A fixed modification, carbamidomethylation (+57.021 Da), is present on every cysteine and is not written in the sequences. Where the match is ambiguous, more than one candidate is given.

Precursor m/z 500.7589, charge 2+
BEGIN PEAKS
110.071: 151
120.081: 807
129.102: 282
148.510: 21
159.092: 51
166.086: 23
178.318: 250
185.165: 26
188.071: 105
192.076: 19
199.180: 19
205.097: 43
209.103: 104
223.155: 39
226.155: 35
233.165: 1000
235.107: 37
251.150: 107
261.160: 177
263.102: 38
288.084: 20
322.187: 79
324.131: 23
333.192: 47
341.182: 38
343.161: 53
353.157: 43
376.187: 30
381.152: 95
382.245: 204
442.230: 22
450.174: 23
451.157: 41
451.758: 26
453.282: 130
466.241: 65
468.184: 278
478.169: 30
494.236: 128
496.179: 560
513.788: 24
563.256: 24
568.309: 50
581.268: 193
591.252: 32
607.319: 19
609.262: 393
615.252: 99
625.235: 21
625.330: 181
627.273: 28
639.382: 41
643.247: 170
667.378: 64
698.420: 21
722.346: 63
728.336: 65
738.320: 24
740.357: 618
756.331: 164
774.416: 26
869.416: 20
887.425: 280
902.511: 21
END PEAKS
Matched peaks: H immonium (110.07); F immonium (120.08); int. AH (209.10); int. HL-CO (223.16); a2 (233.17); int. FD-CO (235.11); int. HL (251.15); b2 (261.16); int. FD (263.10); int. DGD (288.08); int. AHL (322.19); int. DAH (324.13); b3 (376.19); int. GDAH (381.15); y3 (382.25); y4 (453.28); y5 (568.31); y6-H2O (607.32); y6 (625.33); y7-H2O (722.35); a7 (728.34); b7-H2O (738.32); y7 (740.36); b7 (756.33); b8 (869.42); y8 (887.43)
Ranked matches: {"LFDGDAHLL": "99%"}
Mods: none | Mass error: +0.7 ppm | Bonds covered: 8 of 8 | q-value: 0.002 | From protein: IgGFc-binding protein (FCGBP, Q9Y6R7) | Position in protein: 4963-4971 | Measured neutral mass: 999.503 Da | Stretches of unproven order: none

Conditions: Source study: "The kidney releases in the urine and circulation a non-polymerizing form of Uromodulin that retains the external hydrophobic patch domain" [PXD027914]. The origin of the sample is Homo sapiens. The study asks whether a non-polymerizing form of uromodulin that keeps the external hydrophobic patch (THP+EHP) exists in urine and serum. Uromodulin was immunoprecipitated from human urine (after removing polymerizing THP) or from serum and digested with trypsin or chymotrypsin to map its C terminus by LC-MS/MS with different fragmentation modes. Conditions of this sample: method: Orbitrap Fusion Lumos, chymotrypsin digest, EThcD. Digest: chymotrypsin. Peptide fragmentation: HCD.